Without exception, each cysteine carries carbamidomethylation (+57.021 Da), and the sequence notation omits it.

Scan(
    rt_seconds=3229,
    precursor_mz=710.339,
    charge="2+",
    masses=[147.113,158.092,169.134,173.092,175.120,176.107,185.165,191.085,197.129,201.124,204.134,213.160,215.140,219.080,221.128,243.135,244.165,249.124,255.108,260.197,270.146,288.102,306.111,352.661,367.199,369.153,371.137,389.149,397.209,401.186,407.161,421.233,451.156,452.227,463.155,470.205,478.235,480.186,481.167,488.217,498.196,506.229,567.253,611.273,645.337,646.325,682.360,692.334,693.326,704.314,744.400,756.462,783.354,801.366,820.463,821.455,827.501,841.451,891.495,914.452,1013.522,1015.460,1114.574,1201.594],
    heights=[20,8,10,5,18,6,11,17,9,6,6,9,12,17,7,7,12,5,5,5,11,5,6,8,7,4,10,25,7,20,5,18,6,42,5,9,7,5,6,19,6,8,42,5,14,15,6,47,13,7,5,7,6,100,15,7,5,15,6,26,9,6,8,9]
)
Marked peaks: 175.120 [y1 +R], 452.227 [y4 +GGY], 567.253 [y5 +N(deam)], 704.314 [y6 +H], 352.661 [y6^2], 801.366 [y7 +P], 401.186 [y7^2], 914.452 [y8 +I], 1013.522 [y9 +V], 1114.574 [y10 +T], 1201.594 [y11 +S], 219.080 [b2 +SM], 306.111 [b3 +S], 407.161 [b4 +T], 506.229 [b5 +V], 158.092 [y1-NH3], 288.102 [b3-H2O], 389.149 [b4-H2O], 488.217 [b5-H2O], 191.085 [a2], 478.235 [a5], 185.165 [internal VI-CO], 201.124 [internal TV], 213.160 [internal VI]
Suggested sequence: SMSTVIPHN(deam)GGYR
Match probability: 0.99
Mods: deamidation on N9
Theoretical neutral mass: 1418.6612 Da
Precursor neutral mass: 1418.663 Da
Residues the ladder does not order: S1-M2, G10-Y12

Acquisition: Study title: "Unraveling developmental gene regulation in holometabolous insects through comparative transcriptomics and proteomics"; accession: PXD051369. This one is from Bombyx mori. Sample conditions: material: whole animal; time: pupa, day 3 post-pupation; stage: pupa. The protease used was trypsin. Instrument: Orbitrap Exploris 480; fragmentation: HCD.